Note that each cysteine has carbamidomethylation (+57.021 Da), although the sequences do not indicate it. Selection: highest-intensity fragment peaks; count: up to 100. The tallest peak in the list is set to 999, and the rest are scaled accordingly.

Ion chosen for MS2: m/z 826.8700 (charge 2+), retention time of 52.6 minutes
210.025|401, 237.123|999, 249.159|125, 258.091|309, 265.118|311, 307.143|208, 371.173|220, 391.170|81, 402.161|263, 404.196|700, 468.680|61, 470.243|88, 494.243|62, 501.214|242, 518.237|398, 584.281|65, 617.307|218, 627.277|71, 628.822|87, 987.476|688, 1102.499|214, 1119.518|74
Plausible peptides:
1) TYTGQDPCLVNPCK [0.99]
Chemical formula: C69H109N19O24S2 | Calculated monoisotopic mass: 1651.7334 Da | Mass error: -4.8 ppm | Matched intensity: 84% | Bond coverage: 7 of 13 | Precursor neutral mass: 1651.725 Da
Interpreted peaks:
ion	m/z
a(2)	237.123
PC internal	258.091
b(2)	265.118
y(2)	307.143
PCL internal	371.173
TGQD internal	402.161
y(3)	404.196
PCLV internal	470.243
y(8)^2	494.243
y(4)-17	501.214
y(4)	518.237
y(5)	617.307
y(8)	987.476
y(9)	1102.499

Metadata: Sample from Salmo salar. Conditions of this sample: material: blood plasma. Proteins were proteolysed with trypsin. Instrument = Q Exactive.